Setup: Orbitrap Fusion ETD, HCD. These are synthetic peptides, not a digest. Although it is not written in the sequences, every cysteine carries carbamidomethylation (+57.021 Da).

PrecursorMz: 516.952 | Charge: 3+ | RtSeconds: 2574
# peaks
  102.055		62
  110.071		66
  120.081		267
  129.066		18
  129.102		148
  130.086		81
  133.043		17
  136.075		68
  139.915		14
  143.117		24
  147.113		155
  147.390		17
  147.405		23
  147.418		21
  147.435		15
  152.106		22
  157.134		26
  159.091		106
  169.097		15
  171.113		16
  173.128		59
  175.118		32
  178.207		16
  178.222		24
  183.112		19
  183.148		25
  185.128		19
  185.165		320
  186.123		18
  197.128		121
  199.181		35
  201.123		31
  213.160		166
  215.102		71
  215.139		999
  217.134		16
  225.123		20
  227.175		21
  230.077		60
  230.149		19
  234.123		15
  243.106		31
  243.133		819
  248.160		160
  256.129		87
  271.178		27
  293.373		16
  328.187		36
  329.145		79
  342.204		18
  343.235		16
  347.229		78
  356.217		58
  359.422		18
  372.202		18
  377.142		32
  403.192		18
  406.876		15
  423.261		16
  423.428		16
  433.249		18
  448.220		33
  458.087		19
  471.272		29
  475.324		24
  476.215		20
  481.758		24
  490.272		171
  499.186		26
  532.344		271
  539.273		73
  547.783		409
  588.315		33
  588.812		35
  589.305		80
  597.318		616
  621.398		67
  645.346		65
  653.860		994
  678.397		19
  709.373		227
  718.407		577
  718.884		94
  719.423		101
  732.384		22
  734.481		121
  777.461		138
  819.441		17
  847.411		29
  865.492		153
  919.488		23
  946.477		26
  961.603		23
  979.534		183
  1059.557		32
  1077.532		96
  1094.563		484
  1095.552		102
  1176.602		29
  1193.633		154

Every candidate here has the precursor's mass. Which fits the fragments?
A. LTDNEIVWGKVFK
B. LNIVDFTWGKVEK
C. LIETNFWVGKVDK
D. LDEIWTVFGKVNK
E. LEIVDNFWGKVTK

Option E, LEIVDNFWGKVTK. Count the b and y ions that match: 4 for A, 2 for B, 6 for C, 2 for D and 16 for E.

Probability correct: 99%
Identified fragments: Imm-E (102.055), Imm-F (120.081), y(1)-H2O (129.102), y(1)-NH3 (130.086), y(1) (147.113), Imm-W (159.091), internal VT-CO (173.128), internal VT-H2O (183.112), internal IV-CO (185.165), internal GK (186.123), internal VT (201.123), internal IV (213.160), internal VD (215.102), a(2) (215.139), b(2)-H2O (225.123), internal DN (230.077), y(2)-H2O (230.149), b(2) (243.133), y(2) (248.160), internal IVD (328.187), internal VDN (329.145), internal EIV (342.204), y(3) (347.229), b(3) (356.217), internal WGK (372.202), internal DNF (377.142), y(7) 2+ (433.249), internal WGKV (471.272), y(4) (475.324), internal VDNF (476.215), y(8)-NH3 2+ (481.758), y(8) 2+ (490.272), y(5) (532.344), y(9)-NH3 2+ (539.273), y(9) 2+ (547.783), y(10)-H2O 2+ (588.315), y(10)-H2O 2+ isotope (588.812), y(10) 2+ (597.318), y(11)-NH3 2+ (645.346), y(11) 2+ (653.860), y(12)-H2O 2+ (709.373), y(7) (865.492), y(8) (979.534), y(9)-NH3 (1077.532), y(9) (1094.563), y(9) isotope (1095.552), y(10)-NH3 (1176.602), y(10) (1193.633)